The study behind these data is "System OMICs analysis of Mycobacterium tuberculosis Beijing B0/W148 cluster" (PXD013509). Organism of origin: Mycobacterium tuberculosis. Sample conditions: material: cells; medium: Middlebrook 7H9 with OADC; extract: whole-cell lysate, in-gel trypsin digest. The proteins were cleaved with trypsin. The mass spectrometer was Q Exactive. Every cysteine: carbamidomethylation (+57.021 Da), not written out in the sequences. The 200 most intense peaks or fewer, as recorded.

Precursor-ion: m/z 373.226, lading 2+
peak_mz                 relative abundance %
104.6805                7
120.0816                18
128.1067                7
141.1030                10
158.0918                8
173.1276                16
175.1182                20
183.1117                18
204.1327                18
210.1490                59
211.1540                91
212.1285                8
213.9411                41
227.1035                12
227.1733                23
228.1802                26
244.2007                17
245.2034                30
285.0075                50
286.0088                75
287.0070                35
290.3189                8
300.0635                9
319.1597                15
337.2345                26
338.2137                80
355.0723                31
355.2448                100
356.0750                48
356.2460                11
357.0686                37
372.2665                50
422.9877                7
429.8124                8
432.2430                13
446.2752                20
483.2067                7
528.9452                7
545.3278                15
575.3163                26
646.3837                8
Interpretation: VTLLDGK (high)
Molecular formula: C33H60N8O11
Monoisotopic mass: 744.4382 Da
Source protein: Elongation factor G-like protein (Rv0120c, P9WNM9)
Location: 586-592
Taxon: Mycobacterium tuberculosis
Fragment ions: y2 (204.1327), y3 (319.1597), y4 (432.2430), y5 (545.3278), b2-H2O (183.1117), a2 (173.1276)